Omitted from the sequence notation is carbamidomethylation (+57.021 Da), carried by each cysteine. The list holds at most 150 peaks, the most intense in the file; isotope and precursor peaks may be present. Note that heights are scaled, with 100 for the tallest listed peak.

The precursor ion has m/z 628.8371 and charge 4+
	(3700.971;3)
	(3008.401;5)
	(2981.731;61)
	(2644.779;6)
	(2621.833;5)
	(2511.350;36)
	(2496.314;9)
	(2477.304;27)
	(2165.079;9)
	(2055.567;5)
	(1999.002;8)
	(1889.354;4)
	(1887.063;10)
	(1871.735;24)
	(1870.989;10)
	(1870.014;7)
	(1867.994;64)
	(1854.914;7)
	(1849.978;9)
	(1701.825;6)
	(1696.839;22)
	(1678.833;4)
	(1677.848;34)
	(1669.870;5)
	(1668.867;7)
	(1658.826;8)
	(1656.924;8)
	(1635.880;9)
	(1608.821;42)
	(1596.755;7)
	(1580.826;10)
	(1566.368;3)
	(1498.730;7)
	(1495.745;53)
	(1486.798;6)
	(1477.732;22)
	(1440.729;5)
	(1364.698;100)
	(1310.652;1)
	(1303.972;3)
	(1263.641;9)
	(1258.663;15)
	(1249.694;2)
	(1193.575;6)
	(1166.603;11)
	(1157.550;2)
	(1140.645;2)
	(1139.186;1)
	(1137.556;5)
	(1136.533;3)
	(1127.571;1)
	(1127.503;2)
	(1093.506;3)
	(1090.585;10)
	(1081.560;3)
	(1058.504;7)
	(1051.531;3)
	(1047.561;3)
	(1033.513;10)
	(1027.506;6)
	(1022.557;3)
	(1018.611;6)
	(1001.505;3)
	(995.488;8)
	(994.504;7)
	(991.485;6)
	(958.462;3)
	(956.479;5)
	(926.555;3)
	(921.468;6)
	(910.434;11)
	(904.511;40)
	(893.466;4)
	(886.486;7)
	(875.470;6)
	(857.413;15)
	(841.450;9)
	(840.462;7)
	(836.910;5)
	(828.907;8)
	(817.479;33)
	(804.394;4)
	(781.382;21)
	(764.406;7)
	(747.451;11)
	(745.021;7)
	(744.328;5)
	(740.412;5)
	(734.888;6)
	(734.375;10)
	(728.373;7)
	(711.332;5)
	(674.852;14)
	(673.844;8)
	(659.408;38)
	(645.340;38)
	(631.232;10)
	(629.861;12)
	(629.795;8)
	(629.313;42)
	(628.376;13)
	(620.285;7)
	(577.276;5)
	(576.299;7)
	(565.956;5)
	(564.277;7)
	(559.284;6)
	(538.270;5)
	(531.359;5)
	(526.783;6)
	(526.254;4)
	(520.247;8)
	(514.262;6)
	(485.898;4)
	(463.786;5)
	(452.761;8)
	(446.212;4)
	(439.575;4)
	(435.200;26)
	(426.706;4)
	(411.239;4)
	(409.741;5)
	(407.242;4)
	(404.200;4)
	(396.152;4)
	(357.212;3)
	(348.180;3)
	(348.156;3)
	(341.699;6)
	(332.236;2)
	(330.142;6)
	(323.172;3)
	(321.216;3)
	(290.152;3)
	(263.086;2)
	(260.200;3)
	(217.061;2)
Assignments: 260.200 y2 +LK, 531.359 y4 +K[+72.0211]A, 659.408 y5 +Q, 817.479 y7 +AS, 904.511 y8 +S, 452.761 y8 2+, 1249.694 y11 +TML, 1867.994 y17, 435.200 b3 +RDY, 645.340 b5 +PL, 323.172 b5 2+, 857.413 b7 +PD, 956.479 b8 +V, 1027.506 b9 +A, 514.262 b9 2+, 1263.641 b11 +HV, 1364.698 b12 +T, 1495.745 b13 +M, 1608.821 b14 +L, 565.956 b15 3+ +S, 991.485 b18 2+ +ASQ, 886.486 y8-H2O, 734.888 y13-NH3 2+, 1849.978 y17-H2O, 673.844 b12-H2O 2+, 1477.732 b13-H2O, 1677.848 b15-H2O, 2165.079 b19-NH3, 1580.826 a14, 407.242 int VAHV, 520.247 int PDVAH
What it could be: {"RDYPLPDVAHVTMLSASQK[+72.0211]ALK": 0.90}
Modifications: lactylation on K19
Calculated monoisotopic mass: 2511.3155 Da
Matched intensity: 44%
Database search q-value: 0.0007
From protein: Cytochrome c oxidase subunit 4 isoform 1, mitochondrial (Cox4i1, P19783)
Organism: Mus musculus
Measured neutral mass: 2511.319 Da
Residues the ladder does not order: R1-Y3, P4-L5, P6-D7, H10-V11, A16-S17, K19-A20, L21-K22

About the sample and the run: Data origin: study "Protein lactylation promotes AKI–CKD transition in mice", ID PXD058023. The sample was prepared from Mus musculus. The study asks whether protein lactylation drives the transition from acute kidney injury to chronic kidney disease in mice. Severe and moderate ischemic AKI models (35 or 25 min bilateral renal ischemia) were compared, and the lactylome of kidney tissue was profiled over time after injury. Sample conditions: material: kidney. The peptides come from proteins digested with trypsin. The measurements were made on timsTOF Pro. Fragments with a clear isotope pattern were recalculated as singly charged ions.